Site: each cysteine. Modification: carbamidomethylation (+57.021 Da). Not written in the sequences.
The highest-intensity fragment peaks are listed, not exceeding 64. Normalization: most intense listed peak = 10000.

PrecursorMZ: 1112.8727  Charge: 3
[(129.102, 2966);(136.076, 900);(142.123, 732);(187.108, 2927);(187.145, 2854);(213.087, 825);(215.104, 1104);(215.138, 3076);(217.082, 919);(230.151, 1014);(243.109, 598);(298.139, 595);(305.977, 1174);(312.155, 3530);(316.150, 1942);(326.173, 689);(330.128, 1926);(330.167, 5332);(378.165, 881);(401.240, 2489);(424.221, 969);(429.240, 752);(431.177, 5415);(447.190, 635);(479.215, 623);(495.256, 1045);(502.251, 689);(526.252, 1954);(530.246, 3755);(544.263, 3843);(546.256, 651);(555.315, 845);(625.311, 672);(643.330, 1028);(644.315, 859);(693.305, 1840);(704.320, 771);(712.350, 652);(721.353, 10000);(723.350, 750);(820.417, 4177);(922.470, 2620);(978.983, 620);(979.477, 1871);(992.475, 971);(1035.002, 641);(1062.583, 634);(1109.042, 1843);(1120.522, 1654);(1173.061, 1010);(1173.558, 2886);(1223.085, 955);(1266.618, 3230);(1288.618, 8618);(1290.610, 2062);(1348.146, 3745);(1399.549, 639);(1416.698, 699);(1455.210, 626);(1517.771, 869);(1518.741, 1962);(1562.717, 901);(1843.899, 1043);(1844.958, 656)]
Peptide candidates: {"ITDVDVYSVEMQNPDITKPAGAGDVPEANYK": "confident"}
PTMs: none | Formula: C145H226N36O52S | Theoretical neutral mass: 3335.5868 Da | Mass error: +2.9 ppm | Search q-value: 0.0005 | Source protein: Glycine reductase complex component C subunit beta (Protein PC beta) (grdC, Q185M4) | Protein positions: 362-392 | Species: Clostridioides difficile
Assignments: 424.221 -> y3+ | 495.256 -> y4+ | 721.353 -> y6+ | 820.417 -> y7+ | 1120.522 -> y11+ | 1288.618 -> y13+ | 1416.698 -> y14+ | 1517.771 -> y15+ | 978.983 -> y19++ | 215.138 -> b2+ | 330.167 -> b3+ | 429.240 -> b4+ | 544.263 -> b5+ | 643.330 -> b6+ | 992.475 -> b9+ | 1109.042 -> b20++ | 1173.061 -> b22++ | 129.102 -> y1-H2O+ | 704.320 -> y6-NH3+ | 1173.558 -> y12-H2O+ | 312.155 -> b3-H2O+ | 526.252 -> b5-H2O+ | 625.311 -> b6-H2O+ | 1348.146 -> b26-H2O++ | 187.145 -> a2+ | 401.240 -> a4+ | 187.108 -> internal-SV | 213.087 -> internal-PD | 215.104 -> internal-DV | 217.082 -> internal-TD | 230.151 -> internal-TK | 243.109 -> internal-QN | 298.139 -> internal-PEA | 316.150 -> internal-TDV | 326.173 -> internal-PDI | 330.128 -> internal-DVD | 378.165 -> internal-DVY | 431.177 -> internal-TDVD | 447.190 -> internal-SVEM | 479.215 -> internal-YSVE | 555.315 -> internal-PDITK | 136.076 -> imm Y

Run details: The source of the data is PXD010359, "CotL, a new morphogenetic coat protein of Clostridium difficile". Species sampled: Clostridioides difficile 630. The study characterises CotL, a spore coat protein of Clostridioides difficile needed for assembly of the spore coat and exosporium. Shotgun proteomics of purified spores was used to identify spore proteins. Only one run, from strain 630 spores, is deposited here. The sample: strain: 630; material: spores; extract: total spore proteins, urea 8 M. Proteins were cut into peptides with trypsin. The spectra come from Q Exactive HF, and fragmentation was by HCD.